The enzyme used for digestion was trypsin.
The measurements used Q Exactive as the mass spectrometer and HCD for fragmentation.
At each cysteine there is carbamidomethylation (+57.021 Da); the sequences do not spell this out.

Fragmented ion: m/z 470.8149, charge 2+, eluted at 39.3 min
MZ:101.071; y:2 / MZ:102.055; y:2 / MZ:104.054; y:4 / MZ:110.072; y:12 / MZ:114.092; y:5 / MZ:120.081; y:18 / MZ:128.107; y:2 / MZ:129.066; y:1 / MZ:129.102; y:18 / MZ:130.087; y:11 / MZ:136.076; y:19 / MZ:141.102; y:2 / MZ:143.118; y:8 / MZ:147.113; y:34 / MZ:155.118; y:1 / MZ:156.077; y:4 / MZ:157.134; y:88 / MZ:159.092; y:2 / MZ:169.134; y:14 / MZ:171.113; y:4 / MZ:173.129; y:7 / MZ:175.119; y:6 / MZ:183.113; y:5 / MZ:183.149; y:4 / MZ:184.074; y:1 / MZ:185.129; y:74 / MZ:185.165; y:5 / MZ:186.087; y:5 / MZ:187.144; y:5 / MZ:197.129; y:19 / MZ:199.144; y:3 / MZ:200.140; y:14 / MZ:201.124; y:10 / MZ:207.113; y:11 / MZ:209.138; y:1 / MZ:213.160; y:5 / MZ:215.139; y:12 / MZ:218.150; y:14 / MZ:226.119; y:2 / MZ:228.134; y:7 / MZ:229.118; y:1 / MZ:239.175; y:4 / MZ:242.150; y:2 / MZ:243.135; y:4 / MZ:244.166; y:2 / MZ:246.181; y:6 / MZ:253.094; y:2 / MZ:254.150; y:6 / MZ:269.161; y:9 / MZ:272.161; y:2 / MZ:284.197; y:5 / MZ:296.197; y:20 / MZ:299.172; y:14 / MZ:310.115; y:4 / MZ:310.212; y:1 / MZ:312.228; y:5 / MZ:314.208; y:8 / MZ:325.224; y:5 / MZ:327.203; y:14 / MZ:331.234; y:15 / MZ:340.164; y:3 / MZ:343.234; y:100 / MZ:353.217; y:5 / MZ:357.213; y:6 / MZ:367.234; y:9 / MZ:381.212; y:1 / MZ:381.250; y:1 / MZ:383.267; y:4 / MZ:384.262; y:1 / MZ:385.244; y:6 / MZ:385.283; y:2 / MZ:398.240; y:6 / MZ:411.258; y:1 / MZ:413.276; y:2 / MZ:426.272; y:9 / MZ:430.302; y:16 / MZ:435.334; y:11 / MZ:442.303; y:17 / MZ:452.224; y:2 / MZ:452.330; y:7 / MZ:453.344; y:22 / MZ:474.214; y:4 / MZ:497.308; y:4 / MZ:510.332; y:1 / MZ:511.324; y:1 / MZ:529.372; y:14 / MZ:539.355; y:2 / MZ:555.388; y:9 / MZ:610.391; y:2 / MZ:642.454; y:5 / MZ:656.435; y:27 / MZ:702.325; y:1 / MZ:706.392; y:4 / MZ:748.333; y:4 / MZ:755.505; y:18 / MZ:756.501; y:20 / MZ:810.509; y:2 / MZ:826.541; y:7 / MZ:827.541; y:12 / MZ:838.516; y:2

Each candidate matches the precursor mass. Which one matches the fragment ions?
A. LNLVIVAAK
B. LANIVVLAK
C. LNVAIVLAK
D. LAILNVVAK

Choice B (LANIVVLAK).

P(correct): 99%
Fragment matches: y1 147.113; y2 218.150; y3 331.234; y4 430.302; y5 529.372; y6 642.454; y7 756.501; y8 827.541; b2 185.129; b3 299.172; b5 511.324; b6 610.391; y1-H2O 129.102; y1-NH3 130.087; y2-H2O 200.140; y2-NH3 201.124; y3-NH3 314.208; y4-NH3 413.276; y8-NH3 810.509; a2 157.134; internal-IVV 312.228; internal-NIV 327.203; internal-VVLA 383.267; internal-ANIV 398.240; internal-NIVV 426.272
Likely co-fragmented peptide: LAVTIVPVK, 2+, precursor 470.32. Ions: y2 246.181; b3 284.197; y3 343.234; b4 385.244; y4 442.303; y5 555.388; y6 656.435; y7 755.505; y8 826.541